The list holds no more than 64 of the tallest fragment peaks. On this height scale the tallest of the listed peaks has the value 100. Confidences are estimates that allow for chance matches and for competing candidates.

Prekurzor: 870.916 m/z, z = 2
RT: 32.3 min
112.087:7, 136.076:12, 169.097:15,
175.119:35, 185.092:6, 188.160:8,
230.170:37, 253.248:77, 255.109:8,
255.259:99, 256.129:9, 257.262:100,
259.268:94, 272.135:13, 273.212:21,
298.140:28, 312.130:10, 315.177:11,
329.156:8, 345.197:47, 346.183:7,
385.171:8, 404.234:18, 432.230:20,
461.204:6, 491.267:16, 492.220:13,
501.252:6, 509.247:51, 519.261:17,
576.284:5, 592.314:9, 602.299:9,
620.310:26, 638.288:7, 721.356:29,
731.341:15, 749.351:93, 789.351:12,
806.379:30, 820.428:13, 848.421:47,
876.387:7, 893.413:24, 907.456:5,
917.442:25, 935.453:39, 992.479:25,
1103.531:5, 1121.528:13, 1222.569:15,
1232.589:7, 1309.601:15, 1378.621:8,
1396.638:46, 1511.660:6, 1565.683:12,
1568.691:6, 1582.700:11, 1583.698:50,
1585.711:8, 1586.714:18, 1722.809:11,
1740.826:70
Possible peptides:
1. (+229.16)-DSSTEVSPAEYGNR | secure, 99%
Elemental formula: C69[13C]4H114N19[15N]O29
Monoisotopic mass: 1739.8165 Da
Bonds covered: 11 of 13
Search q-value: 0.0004
Neutral mass: 1739.817 Da
Fragment annotation:
112.087:7 "Imm-R-NH3", 136.076:12 "Imm-Y", 169.097:15 "PA internal",
175.119:35 "y1+", 185.092:6 "SP internal", 188.160:8 "unknown",
230.170:37 "whole tag", 253.248:77 "unknown", 255.109:8 "unknown",
255.259:99 "unknown", 256.129:9 "SPA internal", 257.262:100 "unknown",
259.268:94 "unknown", 272.135:13 "y2-NH3+", 273.212:21 "unknown",
298.140:28 "PAE internal", 312.130:10 "unknown", 315.177:11 "unknown",
329.156:8 "y3-NH3+", 345.197:47 "b1+", 346.183:7 "y3+",
385.171:8 "SPAE internal", 404.234:18 "a2+", 432.230:20 "b2+",
461.204:6 "PAEY internal", 491.267:16 "a3+", 492.220:13 "y4-NH3+",
501.252:6 "b3-H2O+", 509.247:51 "y4+", 519.261:17 "b3+",
576.284:5 "unknown", 592.314:9 "a4+", 602.299:9 "b4-H2O+",
620.310:26 "b4+", 638.288:7 "y5+", 721.356:29 "a5+",
731.341:15 "b5-H2O+", 749.351:93 "b5+", 789.351:12 "y7-NH3+",
806.379:30 "y7+", 820.428:13 "a6+", 848.421:47 "b6+",
876.387:7 "y8-NH3+", 893.413:24 "y8+", 907.456:5 "a7+",
917.442:25 "b7-H2O+", 935.453:39 "b7+", 992.479:25 "y9+",
1103.531:5 "unknown", 1121.528:13 "y10+", 1222.569:15 "y11+",
1232.589:7 "b10+", 1309.601:15 "y12+", 1378.621:8 "y13-H2O+",
1396.638:46 "y13+", 1511.660:6 "unknown", 1565.683:12 "unknown",
1568.691:6 "unknown", 1582.700:11 "unknown", 1583.698:50 "unknown",
1585.711:8 "unknown", 1586.714:18 "unknown", 1722.809:11 "unknown",
1740.826:70 "p+"

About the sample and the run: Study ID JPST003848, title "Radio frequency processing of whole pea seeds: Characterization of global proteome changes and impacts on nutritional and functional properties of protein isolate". Organism of origin: Lathyrus oleraceus subsp. oleraceus. The proteins were cleaved with trypsin. What were the spectra measured on? Q Exactive.